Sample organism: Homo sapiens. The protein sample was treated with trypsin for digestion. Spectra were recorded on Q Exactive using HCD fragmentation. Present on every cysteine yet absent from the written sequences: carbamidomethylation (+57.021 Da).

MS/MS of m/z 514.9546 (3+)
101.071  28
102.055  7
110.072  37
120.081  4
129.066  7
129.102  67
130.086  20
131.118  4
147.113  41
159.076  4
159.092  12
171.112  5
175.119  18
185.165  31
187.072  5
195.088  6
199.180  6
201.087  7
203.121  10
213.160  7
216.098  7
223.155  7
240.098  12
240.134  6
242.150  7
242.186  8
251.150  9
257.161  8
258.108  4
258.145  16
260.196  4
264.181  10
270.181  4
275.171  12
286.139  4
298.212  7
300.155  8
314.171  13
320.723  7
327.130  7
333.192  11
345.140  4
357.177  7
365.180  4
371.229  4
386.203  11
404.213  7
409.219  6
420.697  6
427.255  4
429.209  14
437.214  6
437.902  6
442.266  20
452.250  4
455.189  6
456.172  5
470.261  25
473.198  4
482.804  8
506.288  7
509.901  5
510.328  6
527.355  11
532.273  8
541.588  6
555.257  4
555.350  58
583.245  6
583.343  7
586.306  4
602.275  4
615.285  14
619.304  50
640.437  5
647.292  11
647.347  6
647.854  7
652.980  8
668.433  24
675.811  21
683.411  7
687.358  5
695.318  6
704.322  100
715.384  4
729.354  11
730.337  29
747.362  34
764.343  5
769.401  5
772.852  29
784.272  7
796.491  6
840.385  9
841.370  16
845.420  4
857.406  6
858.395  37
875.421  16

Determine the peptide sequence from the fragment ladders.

With m/z 514.9546 and charge 3+, the precursor has a neutral mass of 1541.842 Da.

In the y series, reading runs from the C-terminus and begins at water plus a proton (19.018):
y1 147.113: +128.095 = K
y2 275.171: +128.058 = Q
y3 404.213: +129.042 = E
y4 532.273: +128.060 = Q
y5 619.304: +87.031 = S
y6 747.362: +128.058 = Q
y7 875.421: +128.059 = Q
Whole peptide (MH+) minus the last y ion: 667.43 = a gap of unknown composition

b series, read from the N-terminus, beginning at a proton (1.007):
b2 242.186: +241.179 = perhaps K + L/I (order unknown)
b3 371.229: +129.043 = E
b4 442.266: +71.037 = A
b5 555.350: +113.084 = L/I
b6 668.433: +113.083 = L/I
b7 796.491: +128.058 = Q

What the steps support is (241.179 Da)EALLQQSQEQK; they leave the rest open. L stands for leucine or isoleucine, which have the same mass.

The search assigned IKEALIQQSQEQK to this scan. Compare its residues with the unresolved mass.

The gap of 241.179 is IK, calculated 241.179.
The whole peptide comes to 1541.841 Da, against 1541.842 measured.

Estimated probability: 99%
Peak annotations:
mz,ion
129.10,y1-18
555.35,b5
619.30,y5
147.11,y1
858.40,y7-17
747.36,y6
730.34,y6-17
101.07,imm. Q
668.43,b6
442.27,b4
130.09,y1-17
258.15,y2-17
875.42,y7
429.21,y7-18(2+)
314.17,EAL internal
275.17,y2
729.35,y6-18
527.36,a5
386.20,y3-18
532.27,y4
257.16,y2-18
242.19,b2
298.21,ALI internal
404.21,y3
327.13,SQE-18 internal
102.06,imm. E
796.49,b7
857.41,y7-18
640.44,a6
427.26,EALI internal
371.23,b3
473.20,QSQE internal
345.14,SQE internal
715.38,y12(2+)
365.18,y6-18(2+)
602.28,y5-17